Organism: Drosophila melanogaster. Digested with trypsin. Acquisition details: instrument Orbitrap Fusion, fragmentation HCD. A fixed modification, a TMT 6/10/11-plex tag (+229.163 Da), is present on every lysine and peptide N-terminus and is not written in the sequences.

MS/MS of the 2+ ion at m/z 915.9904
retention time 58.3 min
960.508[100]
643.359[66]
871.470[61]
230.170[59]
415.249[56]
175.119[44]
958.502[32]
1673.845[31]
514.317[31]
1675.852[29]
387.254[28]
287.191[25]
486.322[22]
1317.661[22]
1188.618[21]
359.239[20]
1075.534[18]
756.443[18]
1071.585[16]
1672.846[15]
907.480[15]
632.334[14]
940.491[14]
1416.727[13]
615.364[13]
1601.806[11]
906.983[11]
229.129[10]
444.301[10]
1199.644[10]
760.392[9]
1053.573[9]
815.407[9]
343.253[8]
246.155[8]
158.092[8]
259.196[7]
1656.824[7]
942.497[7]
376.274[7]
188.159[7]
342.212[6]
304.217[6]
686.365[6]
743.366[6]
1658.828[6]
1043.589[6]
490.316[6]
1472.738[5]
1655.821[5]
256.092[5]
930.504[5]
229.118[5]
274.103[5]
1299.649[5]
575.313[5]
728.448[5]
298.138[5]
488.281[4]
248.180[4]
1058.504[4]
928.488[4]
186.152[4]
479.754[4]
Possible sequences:
1) GQVEIDSLQGSELAR [99%]
Mods: only the fixed ones; Elemental formula: C74[13C]4H132N21[15N]O28; Precursor mass error: -1.3 ppm; Share of listed intensity explained: 82%; Bond coverage: 14 of 14; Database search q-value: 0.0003; Taxon: Drosophila melanogaster; Precursor neutral mass: 1829.966 Da; Stretches of unproven order: none
Interpreted peaks: y9 at 960.508, b4 at 643.359, b6 at 871.470, tag ion at 230.170, b2 at 415.249, y1 at 175.119, b7 at 958.502, b3 at 514.317, a2 at 387.254, b1 at 287.191, a3 at 486.322, y12 at 1317.661, y11 at 1188.618, y3 at 359.239, y10 at 1075.534, b5 at 756.443, b8 at 1071.585, p-NH3²⁺ at 907.480, y6 at 632.334, b7-H2O at 940.491, y13 at 1416.727, a4 at 615.364, p-H2O²⁺ at 906.983, y2-NH3 at 229.129, b9 at 1199.644, y7 at 760.392, b8-H2O at 1053.573, y2 at 246.155, y1-NH3 at 158.092, a1 at 259.196, y9-H2O at 942.497, y3-NH3 at 342.212, y7-NH3 at 743.366, a8 at 1043.589, b12 at 1472.738, int GSE-H2O at 256.092, a7 at 930.504, int VE at 229.118, int GSE at 274.103, y12-H2O at 1299.649, y5 at 575.313, a5 at 728.448, y4 at 488.281, y10-NH3 at 1058.504